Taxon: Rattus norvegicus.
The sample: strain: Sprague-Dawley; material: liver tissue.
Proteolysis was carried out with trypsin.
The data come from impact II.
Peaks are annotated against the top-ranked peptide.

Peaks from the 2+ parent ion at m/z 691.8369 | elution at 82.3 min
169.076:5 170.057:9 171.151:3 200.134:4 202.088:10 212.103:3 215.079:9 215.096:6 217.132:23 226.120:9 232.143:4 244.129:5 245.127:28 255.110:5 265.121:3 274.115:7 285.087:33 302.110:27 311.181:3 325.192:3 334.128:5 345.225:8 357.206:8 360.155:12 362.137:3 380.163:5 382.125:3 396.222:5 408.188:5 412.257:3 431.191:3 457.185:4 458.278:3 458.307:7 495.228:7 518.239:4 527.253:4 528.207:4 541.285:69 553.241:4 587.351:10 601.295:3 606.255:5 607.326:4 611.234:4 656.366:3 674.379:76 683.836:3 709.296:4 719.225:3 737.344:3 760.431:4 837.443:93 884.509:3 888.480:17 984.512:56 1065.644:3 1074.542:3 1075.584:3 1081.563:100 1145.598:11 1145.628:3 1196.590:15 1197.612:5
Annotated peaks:
| m/z | ion |
|---|---|
| 217.132 | internal-PF-CO |
| 232.143 | y2+ |
| 245.127 | internal-PF |
| 274.115 | a2+ |
| 302.110 | b2+ |
| 345.225 | y3+ |
| 360.155 | internal-DPF |
| 408.188 | internal-PFY |
| 458.307 | y4+ |
| 541.285 | y9++ |
| 587.351 | y5+ |
| 656.366 | y6-H2O+ |
| 674.379 | y6+ |
| 709.296 | b5+ |
| 737.344 | internal-PFYSEI |
| 837.443 | y7+ |
| 984.512 | y8+ |
| 1081.563 | y9+ |
| 1196.590 | y10+ |
What it could be:
  WDPFYSEILGR | confident
Modifications: none; Calculated mass: 1381.6667 Da; Error: -5.4 ppm; Explained intensity: 68%; Cleavages seen: 9 of 10; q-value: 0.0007; Residues whose order the peaks leave open: G10-R11